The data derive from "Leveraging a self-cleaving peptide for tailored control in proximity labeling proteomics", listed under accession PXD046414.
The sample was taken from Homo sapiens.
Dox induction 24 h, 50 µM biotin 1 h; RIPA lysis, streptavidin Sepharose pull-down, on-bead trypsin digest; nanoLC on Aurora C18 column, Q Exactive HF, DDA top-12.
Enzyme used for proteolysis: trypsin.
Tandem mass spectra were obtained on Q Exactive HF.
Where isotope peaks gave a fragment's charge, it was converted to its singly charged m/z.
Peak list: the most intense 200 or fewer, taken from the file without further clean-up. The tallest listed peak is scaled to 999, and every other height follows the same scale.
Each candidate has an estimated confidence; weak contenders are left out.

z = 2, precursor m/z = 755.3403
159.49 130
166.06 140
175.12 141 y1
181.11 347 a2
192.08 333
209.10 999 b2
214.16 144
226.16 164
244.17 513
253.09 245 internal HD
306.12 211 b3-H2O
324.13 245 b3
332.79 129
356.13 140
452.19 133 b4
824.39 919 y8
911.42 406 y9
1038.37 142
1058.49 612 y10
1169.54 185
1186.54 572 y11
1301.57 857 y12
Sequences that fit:
1) AHDQFSPFSSSSGR, 90%
Modifications: none
Calculated mass: 1508.6644 Da
Share of listed intensity explained: 74%
Bond coverage: 6 of 13
Protein match: Methylcrotonoyl-CoA carboxylase subunit alpha, mitochondrial (MCCC1, Q96RQ3)
Location: 530-543
Termini: one end was not made by the enzyme